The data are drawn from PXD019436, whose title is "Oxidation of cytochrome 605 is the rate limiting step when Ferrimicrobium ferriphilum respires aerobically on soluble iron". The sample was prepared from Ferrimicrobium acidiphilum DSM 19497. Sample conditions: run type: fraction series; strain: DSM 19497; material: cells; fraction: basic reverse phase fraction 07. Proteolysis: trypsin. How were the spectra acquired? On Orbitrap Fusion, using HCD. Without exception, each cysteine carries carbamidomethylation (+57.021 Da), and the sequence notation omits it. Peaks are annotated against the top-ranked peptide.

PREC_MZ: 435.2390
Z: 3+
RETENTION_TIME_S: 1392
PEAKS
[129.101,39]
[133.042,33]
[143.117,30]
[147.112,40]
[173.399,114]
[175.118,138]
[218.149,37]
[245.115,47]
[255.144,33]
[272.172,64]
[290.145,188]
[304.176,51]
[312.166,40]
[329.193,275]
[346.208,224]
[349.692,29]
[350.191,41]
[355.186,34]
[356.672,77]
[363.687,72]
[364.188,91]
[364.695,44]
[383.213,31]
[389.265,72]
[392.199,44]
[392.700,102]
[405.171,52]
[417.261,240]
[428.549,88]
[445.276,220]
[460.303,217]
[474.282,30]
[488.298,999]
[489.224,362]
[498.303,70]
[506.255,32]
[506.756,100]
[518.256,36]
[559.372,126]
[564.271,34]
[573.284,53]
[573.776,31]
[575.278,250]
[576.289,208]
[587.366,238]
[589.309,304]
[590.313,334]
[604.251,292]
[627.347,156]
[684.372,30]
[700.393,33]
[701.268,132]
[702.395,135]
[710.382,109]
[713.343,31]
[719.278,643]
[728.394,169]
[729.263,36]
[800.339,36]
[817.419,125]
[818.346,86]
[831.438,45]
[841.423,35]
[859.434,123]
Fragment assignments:
| m/z | ion |
|---|---|
| 346.208 | y4 |
| 445.276 | y5 |
| 728.394 | b6 |
| 627.347 | b5 |
| 859.434 | b7 |
| 710.382 | b6-H2O |
| 498.303 | b4 |
| 831.438 | a7 |
| 364.695 | b6 2+ |
| 147.112 | y1 |
| 129.101 | y1-H2O |
| 218.149 | y2 |
| 841.423 | b7-H2O |
| 700.393 | a6 |
Matches:
#1 IRVEETMVGAAK - very likely
Modified residues: none
Calculated mass: 1302.6966 Da
Explained intensity: 16%
Protein match: Succinate--CoA ligase [ADP-forming] subunit beta (sucC, A0A0D8FTE7)
Protein's organism: Ferrimicrobium acidiphilum
Precursor neutral mass: 1302.695 Da
Apparently also in the isolation window: RFGLDHGLDDR [z=3] - y1 175.118, y2 290.145, b2 304.176, y3 405.171, b4 474.282, y4 518.256, y5 575.278, b5 589.309